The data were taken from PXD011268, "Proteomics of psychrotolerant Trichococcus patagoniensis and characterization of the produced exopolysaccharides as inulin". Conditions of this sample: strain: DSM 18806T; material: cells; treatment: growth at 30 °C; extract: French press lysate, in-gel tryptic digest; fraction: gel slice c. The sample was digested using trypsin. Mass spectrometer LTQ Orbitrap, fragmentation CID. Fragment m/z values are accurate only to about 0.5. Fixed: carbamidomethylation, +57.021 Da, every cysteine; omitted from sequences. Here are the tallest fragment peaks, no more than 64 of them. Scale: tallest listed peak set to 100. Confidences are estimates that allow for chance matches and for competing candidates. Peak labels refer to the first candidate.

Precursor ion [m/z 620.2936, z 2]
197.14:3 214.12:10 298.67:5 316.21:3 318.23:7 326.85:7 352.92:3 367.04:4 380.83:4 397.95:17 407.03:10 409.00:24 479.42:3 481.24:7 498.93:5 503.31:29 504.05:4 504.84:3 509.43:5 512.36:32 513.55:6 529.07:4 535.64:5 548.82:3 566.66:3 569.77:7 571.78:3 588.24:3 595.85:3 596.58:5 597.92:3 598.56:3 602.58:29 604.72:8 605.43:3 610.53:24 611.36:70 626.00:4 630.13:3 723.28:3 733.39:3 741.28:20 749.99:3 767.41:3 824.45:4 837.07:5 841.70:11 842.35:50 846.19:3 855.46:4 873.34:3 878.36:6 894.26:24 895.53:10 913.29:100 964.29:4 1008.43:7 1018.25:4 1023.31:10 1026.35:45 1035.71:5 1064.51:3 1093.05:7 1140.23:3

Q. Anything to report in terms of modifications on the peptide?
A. Modifications to report: none.

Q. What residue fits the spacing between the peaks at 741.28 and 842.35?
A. Spacing 101.07 -> threonine (T), residue mass 101.05.

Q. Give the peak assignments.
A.
197.14	b(2)-NH3
214.12	b(2)
367.04	y(3)
397.95	b(4)
481.24	b(5)-H2O
611.36	precursor-H2O++
723.28	y(7)-H2O
741.28	y(7)
842.35	y(8)
873.34	b(9)
913.29	y(9)
1018.25	b(10)-H2O
1026.35	y(10)

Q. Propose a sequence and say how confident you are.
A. VNIATDDGSYGK
Match confidence: 99%

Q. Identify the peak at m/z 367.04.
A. Assignment for m/z 367.04: y(3), i.e. the last 3 residues (YGK), charge 1+.